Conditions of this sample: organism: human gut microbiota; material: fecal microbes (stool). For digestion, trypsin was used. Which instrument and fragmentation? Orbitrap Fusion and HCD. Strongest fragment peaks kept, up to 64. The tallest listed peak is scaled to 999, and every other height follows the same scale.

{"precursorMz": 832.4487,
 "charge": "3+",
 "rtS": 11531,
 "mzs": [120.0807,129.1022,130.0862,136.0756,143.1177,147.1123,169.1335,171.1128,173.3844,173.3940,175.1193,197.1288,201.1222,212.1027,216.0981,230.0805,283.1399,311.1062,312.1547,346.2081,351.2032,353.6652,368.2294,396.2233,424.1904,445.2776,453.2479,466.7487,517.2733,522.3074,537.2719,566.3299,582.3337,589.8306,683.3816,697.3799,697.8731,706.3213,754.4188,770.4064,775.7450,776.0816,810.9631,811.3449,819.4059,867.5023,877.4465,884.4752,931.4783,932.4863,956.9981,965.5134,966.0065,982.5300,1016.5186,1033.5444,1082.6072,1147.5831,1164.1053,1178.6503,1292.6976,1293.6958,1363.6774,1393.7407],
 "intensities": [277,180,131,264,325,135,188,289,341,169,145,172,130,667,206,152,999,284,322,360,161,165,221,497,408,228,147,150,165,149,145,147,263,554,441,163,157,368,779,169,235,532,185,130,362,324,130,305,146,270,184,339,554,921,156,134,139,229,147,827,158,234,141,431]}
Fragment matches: 147.1123 -> y1+ +K; 346.2081 -> y3+ +AQ; 445.2776 -> y4+ +V; 582.3337 -> y5+ +H; 683.3816 -> y6+ +T; 754.4188 -> y7+ +A; 867.5023 -> y8+ +I; 982.5300 -> y9+ +D; 1178.6503 -> y11+ +PV; 589.8306 -> y11++; 1292.6976 -> y12+ +N; 1393.7407 -> y13+ +T; 697.3799 -> y13++; 965.5134 -> y17++; 775.7450 -> y21+++; 171.1128 -> b2+ +VA; 453.2479 -> b5+ +PNA; 566.3299 -> b6+ +I; 129.1022 -> y1-H2O+; 130.0862 -> y1-NH3+; 956.9981 -> y17-NH3++; 143.1177 -> a2+; 169.1335 -> PV-CO internal; 197.1288 -> PV internal; 212.1027 -> PN internal; 216.0981 -> TN internal; 283.1399 -> APN internal; 311.1062 -> YM(ox) internal; 312.1547 -> PVD internal; 396.2233 -> PNAI internal; 424.1904 -> IYM(ox) internal; 537.2719 -> IYM(ox)L internal; 706.3213 -> PNAIYM(ox) internal; 136.0756 -> immonium Y; 776.0816 -> y21+++ isotope; 966.0065 -> y17++ isotope; 1293.6958 -> y12+ isotope
Likeliest peptide: VAPNAIYM(ox)LITNPVDIATHVAQK
Match confidence: 99%
Runners-up: none in contention
Modified residues: oxidation on M8; Elemental formula: C112H183N29O33S; Mass error: -0.4 ppm; Cleavages seen: 14 of 22; Order not fixed by the main ion series: V1-A2, P3-A5, Y7-I10, P13-V14, A21-Q22